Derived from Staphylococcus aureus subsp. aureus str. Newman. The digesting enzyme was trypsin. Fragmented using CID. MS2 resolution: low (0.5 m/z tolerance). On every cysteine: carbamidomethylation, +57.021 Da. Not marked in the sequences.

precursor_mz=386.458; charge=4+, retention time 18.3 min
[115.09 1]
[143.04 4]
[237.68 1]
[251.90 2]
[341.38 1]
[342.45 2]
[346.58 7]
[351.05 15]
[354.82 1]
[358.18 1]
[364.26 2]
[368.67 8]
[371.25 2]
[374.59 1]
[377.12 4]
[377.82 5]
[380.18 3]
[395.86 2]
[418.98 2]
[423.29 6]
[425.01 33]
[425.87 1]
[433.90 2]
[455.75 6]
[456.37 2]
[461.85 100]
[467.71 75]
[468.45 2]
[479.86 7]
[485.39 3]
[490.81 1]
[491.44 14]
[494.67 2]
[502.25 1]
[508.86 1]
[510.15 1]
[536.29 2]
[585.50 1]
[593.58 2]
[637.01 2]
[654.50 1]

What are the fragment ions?
143.04: b2
371.25: y3
423.29: y7 2+
425.01: y11 3+
461.85: b9 2+
467.71: y12 3+
479.86: y8 2+
491.44: y13 3+
593.58: y10 2+
637.01: y11 2+

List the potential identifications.
AAQSNLIHSNK[+8.0142]ADR[+10.0083]
Certainty: 0.99